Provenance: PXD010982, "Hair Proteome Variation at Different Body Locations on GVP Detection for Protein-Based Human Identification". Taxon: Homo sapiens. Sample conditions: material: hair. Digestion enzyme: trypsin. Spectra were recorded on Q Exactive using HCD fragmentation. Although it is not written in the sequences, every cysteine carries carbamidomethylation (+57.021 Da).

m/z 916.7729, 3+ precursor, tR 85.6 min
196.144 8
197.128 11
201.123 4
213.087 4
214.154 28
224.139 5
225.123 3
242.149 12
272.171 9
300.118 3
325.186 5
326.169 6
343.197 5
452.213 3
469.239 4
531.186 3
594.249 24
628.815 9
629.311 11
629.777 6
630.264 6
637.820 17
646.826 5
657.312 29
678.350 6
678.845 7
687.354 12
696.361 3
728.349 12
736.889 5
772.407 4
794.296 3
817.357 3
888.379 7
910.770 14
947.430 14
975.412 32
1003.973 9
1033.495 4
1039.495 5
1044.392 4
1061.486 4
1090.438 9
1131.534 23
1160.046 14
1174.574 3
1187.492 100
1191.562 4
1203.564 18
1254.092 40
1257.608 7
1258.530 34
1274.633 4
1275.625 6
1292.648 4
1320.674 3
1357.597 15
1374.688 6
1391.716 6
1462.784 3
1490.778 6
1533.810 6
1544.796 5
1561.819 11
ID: not identified